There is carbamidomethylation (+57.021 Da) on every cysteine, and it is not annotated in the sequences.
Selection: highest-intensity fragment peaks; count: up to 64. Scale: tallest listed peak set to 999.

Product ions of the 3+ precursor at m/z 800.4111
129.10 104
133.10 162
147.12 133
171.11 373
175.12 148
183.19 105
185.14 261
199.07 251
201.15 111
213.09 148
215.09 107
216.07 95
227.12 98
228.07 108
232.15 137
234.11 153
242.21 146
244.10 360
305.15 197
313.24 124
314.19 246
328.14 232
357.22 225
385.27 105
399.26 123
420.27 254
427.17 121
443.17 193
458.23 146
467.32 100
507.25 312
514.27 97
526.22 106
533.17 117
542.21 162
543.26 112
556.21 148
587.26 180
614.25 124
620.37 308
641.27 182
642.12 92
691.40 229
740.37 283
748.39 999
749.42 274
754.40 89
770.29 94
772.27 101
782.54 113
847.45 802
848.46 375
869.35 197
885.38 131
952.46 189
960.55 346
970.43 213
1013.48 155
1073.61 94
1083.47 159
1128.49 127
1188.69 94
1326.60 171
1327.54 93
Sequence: VVDPDDVETLQDLIVGALSDASK
Match confidence: 99%
Modified residues: none
Elemental formula: C103H171N25O40
Monoisotopic mass: 2398.2115 Da
Error: -0.0 ppm
Backbone bonds with an ion: 19 of 22
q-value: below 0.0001
Protein match: Nucleoid-associated protein MSMEG_6280 (MSMEG_6280, A0R5R1)
Position in protein: 55-77
Protein's organism: Mycolicibacterium smegmatis
Observed mass: 2398.211 Da
Stretches of unproven order: P4-D5, L10-Q11
Assigned peaks: 129.10 -> y1-H2O, 147.12 -> y1, 171.11 -> a2, 199.07 -> b2, 234.11 -> y2, 305.15 -> y3, 314.19 -> b3, 420.27 -> y4, 507.25 -> y5, 526.22 -> b5, 620.37 -> y6, 641.27 -> b6, 642.12 -> b6 13C, 691.40 -> y7, 740.37 -> b7, 748.39 -> y8, 749.42 -> y8 13C, 847.45 -> y9, 848.46 -> y9 13C, 869.35 -> b8, 952.46 -> b9-H2O, 960.55 -> y10, 970.43 -> b9, 1073.61 -> y11, 1083.47 -> b10 or b21^2, 1188.69 -> y12, 1326.60 -> b12, 1327.54 -> b12 13C

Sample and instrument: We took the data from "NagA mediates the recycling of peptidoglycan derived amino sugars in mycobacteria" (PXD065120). The specimen is from Mycolicibacterium smegmatis. Experimental condition: material: whole cells; medium: Middlebrook 7H9; time: mid-exponential phase (OD600 0.8); genotype: nagA deletion mutant. Protease used: trypsin. For these measurements the instrument was Orbitrap Fusion. Fragment m/z values are accurate only to about 0.5.